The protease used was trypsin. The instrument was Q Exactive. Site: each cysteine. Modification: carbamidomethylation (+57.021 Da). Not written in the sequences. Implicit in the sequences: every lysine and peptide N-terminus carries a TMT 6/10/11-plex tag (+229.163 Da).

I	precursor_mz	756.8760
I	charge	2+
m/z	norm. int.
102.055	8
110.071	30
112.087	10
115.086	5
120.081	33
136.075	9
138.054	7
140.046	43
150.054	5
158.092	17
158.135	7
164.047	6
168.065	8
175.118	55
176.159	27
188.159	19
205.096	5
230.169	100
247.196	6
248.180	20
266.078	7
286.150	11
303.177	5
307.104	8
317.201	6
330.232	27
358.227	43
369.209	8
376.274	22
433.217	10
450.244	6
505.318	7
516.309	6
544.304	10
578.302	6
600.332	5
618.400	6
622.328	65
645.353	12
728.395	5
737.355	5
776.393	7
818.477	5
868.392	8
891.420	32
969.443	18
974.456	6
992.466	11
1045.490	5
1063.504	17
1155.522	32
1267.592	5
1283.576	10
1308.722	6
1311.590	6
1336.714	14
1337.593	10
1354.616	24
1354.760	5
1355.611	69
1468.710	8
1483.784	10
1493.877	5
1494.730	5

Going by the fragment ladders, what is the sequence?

Precursor neutral mass is 1511.737 Da (m/z 756.8760, charge state 2+).

y series read C-terminus first; origin at water plus a proton (19.018):
y1 175.118: +156.100 = R
y(n) 303.177: +128.059 = maybe Q, or A + G; order not shown
y(n) 450.244: +147.067 = F
y(n) 622.328: +172.084 = maybe A + T; order not shown
y(n) 737.355: +115.027 = D
y(n) 868.392: +131.037 = M
y(n) 969.443: +101.051 = T
y(n) 1155.522: +186.079 = W
Delta (MH+ - last y): 357.22 = Q with the terminal +229.16

Start at 1.007 (a proton) and follow the b series from the N-terminus:
b1 358.227: +357.220 = Q with the terminal +229.16
b2 544.304: +186.077 = W
b3 645.353: +101.049 = T
b4 776.393: +131.040 = M
b5 891.420: +115.027 = D
b6 992.466: +101.046 = T
b7 1063.504: +71.038 = A
b9 1267.592: +204.088 = maybe F + G; order not shown
Gap from the last b ion to MH+ - H2O: 227.14 = maybe A + R, or L/I + N, or Q + V; order not shown

Between the cleavages of b 1267.592 and y 303.177, by the precursor mass: 57.02 = G
Between the cleavages of b 1267.592 and y 175.118, by the precursor mass: 71.04 = A

We match the spectrum to QWTMDTAFGAR, calculated mass 1511.739 Da.

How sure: confident, 99%
Fragment assignments: tag ion at 230.169 | y6 at 622.328 | y1 at 175.118 | b1 at 358.227 | immonium F at 120.081 | b5 at 891.420 | y10 at 1155.522 | a1 at 330.232 | y9 at 969.443 | b7 at 1063.504 | y1-NH3 at 158.092 | b3 at 645.353 | b6 at 992.466 | y3-NH3 at 286.150 | b2 at 544.304 | immonium R-NH3 at 112.087 | y4-NH3 at 433.217 | y8 at 868.392 | b4 at 776.393 | a2 at 516.309 | y4 at 450.244 | b6-H2O at 974.456 | b7-H2O at 1045.490 | y7 at 737.355 | y3 at 303.177 | int(FG) at 205.096 | b9 at 1267.592